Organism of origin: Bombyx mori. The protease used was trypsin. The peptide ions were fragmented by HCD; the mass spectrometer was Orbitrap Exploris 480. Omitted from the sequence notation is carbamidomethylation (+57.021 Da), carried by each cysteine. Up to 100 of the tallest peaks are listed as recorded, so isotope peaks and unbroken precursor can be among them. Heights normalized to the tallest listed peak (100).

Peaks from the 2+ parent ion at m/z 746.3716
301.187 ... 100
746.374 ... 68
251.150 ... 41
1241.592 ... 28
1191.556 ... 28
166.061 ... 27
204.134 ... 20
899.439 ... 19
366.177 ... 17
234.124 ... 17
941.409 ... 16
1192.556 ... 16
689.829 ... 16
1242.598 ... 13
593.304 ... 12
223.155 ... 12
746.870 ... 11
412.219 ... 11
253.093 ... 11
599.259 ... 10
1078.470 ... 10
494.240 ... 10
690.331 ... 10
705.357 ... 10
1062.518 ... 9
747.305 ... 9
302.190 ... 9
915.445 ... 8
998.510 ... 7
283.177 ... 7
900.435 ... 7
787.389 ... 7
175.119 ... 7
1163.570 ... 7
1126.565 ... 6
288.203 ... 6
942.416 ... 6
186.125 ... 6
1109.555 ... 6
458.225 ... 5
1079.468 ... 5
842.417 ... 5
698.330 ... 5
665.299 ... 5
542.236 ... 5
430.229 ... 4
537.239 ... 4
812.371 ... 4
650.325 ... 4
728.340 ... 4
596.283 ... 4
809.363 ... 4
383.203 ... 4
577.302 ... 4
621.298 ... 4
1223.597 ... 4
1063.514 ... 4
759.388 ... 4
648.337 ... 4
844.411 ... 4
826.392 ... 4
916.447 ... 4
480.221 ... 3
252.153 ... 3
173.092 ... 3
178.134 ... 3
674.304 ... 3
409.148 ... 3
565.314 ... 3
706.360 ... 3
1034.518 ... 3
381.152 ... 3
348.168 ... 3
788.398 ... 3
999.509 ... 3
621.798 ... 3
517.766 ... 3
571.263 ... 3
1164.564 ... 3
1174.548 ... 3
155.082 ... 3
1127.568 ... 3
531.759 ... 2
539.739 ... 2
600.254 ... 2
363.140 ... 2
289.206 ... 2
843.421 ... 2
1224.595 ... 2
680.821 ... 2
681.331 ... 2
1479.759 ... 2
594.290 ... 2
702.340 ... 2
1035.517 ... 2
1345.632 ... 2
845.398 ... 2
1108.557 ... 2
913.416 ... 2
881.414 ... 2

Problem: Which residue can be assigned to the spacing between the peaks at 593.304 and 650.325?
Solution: The peaks are 57.021 apart, matching glycine (G) with residue mass 57.021.

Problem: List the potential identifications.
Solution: IHDQVGHGAFEPGK (99%)

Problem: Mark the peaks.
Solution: 155.082 = int(PG), 186.125 = y2-H2O, 204.134 = y2, 223.155 = a2, 251.150 = b2, 252.153 = b2 isotope, 253.093 = int(HD), 283.177 = y3-H2O, 301.187 = y3, 302.190 = y3 isotope, 348.168 = b3-H2O, 366.177 = b3, 381.152 = int(HDQ), 412.219 = y4-H2O, 430.229 = y4, 458.225 = b9++, 480.221 = int(HDQV), 494.240 = b4, 531.759 = b10++, 565.314 = a5, 577.302 = y5, 593.304 = b5, 596.283 = b11++, 621.298 = y12++, 621.798 = y12++ isotope, 648.337 = y6, 650.325 = b6, 680.821 = y13-H2O++, 689.829 = y13++, 690.331 = y13++ isotope, 705.357 = y7, 706.360 = y7 isotope, 746.374 = p++, 746.870 = p++ isotope, 759.388 = a7, 787.389 = b7, 788.398 = b7 isotope, 826.392 = b8-H2O, 842.417 = y8, 843.421 = y8 isotope, 844.411 = b8, 899.439 = y9, 900.435 = y9 isotope, 915.445 = b9, 916.447 = b9 isotope, 998.510 = y10, 999.509 = y10 isotope, 1034.518 = a10, 1035.517 = a10 isotope, 1062.518 = b10, 1063.514 = b10 isotope, 1108.557 = y11-H2O, 1126.565 = y11, 1127.568 = y11 isotope, 1191.556 = b11, 1192.556 = b11 isotope, 1241.592 = y12, 1242.598 = y12 isotope, 1345.632 = b13

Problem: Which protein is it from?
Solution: Egg-specific protein (693022, Q17219), residues 381 to 394.